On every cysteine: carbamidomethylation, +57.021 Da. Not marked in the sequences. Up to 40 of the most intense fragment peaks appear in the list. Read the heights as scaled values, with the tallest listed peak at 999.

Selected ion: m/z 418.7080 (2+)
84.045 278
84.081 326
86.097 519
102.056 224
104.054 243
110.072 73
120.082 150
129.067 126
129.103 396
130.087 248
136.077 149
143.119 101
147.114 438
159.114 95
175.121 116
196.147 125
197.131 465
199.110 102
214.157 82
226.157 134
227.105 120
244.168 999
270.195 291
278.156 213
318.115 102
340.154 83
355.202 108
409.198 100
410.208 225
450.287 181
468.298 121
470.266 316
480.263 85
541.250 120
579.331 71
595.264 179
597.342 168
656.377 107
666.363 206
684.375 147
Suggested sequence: QIDAMMK [98%]
PTMs: none | Theoretical neutral mass: 835.3932 Da | Error: +9.9 ppm | Backbone bonds with an ion: 4 of 6 | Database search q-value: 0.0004 | Species: Saccharomyces cerevisiae | Neutral mass: 835.401 Da
Peak annotations: 147.114 y1, 278.156 y2, 409.198 y3, 595.264 y5, 129.103 y1-H2O, 130.087 y1-NH3, 340.154 b3-NH3, 410.208 b4-H2O, 541.250 b5-H2O, 214.157 a2, 84.045 imm(Q-NH3), 84.081 imm(K-NH3), 86.097 imm(L/I), 104.054 imm(M)

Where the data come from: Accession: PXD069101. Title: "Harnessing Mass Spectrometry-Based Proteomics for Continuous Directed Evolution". Sample origin: Saccharomyces cerevisiae. Experimental condition: method: nano C18 LC, Orbitrap Fusion DDA, label-free. Digestion of the proteins employed trypsin. Fragmented using HCD.